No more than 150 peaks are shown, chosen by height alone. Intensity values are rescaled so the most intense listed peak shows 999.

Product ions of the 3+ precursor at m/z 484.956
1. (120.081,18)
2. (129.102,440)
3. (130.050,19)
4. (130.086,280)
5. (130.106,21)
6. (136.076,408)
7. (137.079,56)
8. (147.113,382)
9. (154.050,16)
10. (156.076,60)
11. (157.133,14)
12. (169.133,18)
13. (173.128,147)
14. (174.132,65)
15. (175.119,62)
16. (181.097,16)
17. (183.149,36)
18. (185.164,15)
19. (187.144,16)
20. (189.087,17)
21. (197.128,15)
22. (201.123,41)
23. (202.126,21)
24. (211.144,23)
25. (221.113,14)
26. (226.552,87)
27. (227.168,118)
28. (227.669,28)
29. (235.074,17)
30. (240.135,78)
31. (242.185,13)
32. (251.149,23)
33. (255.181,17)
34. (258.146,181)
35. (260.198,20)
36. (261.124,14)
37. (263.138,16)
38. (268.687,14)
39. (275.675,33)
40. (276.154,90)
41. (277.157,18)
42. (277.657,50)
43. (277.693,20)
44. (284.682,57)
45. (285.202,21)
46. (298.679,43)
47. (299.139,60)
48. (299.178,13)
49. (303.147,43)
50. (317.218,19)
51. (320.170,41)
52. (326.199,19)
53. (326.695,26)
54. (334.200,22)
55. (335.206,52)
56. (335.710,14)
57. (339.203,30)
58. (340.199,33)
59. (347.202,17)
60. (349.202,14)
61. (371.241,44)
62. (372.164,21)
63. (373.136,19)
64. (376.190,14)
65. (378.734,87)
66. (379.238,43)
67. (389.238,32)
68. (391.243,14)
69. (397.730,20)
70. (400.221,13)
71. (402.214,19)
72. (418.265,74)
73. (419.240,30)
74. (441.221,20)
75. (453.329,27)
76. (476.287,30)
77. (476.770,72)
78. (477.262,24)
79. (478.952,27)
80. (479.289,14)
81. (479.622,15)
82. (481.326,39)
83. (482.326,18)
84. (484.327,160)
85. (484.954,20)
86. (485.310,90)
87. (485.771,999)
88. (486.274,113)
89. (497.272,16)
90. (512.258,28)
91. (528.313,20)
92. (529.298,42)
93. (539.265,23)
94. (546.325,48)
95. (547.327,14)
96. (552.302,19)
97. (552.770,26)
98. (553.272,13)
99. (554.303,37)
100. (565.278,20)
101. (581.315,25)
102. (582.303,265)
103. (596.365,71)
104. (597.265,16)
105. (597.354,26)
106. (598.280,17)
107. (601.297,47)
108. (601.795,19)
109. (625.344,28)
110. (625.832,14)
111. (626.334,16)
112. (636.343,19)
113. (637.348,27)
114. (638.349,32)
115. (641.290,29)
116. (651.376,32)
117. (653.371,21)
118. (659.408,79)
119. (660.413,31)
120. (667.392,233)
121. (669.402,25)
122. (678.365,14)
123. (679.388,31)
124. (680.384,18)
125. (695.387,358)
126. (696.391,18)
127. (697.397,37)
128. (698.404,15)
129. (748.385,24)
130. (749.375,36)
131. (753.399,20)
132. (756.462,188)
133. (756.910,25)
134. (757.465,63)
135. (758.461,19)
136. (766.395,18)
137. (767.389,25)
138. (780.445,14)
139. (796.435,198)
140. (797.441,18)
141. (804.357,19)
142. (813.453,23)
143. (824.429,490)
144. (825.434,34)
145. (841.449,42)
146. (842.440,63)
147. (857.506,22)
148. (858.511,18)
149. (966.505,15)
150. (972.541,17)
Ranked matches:
  RKPVDTPLQTGLK: 99%
Mods: none
Chemical formula: C64H113N19O19
Calculated mass: 1451.8460 Da
Explained intensity: 27%
Protein: ATP synthase subunit alpha (atpA, H9UB87)
Location: 140-152
Species: Fervidobacterium pennivorans
Precursor neutral mass: 1451.846 Da
Residues the ladder does not order: R1-K2, P3-V4
Interpreted peaks:
mz,ion
129.102,y_1-H2O
130.086,y_1-NH3
130.106,y_1-H2O M+1
147.113,y_1
201.123,y_4-NH3 2+
242.185,y_2-H2O
260.198,y_2
285.202,b_2
298.679,b_5 2+
299.178,b_5 2+ M+1
317.218,y_3
339.203,internal-PLQ
340.199,b_6-H2O 2+
349.202,b_6 2+
378.734,y_7 2+
379.238,y_7 2+ M+1
397.730,b_7 2+
400.221,internal-LQTG
418.265,y_4
453.329,a_4
478.952,parent-H2O 3+
479.289,parent-H2O 3+ M+1
479.622,parent-H2O 3+ M+2
481.326,b_4
482.326,b_4 M+1
484.954,parent 3+
497.272,internal-PLQTG
528.313,y_5-H2O
529.298,y_5-NH3
546.325,y_5
547.327,y_5 M+1
659.408,y_6
660.413,y_6 M+1
669.402,a_6
679.388,b_6-H2O
697.397,b_6
698.404,b_6 M+1
756.462,y_7
757.465,y_7 M+1
857.506,y_8
858.511,y_8 M+1
972.541,y_9

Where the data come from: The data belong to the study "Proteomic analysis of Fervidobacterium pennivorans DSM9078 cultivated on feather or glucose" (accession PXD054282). The sample analysed here came from Fervidobacterium pennivorans DSM 9078. Sample conditions: strain: DSM 9078; genome: CP003260. The peptides come from proteins digested with trypsin. Which instrument? Orbitrap Exploris 480.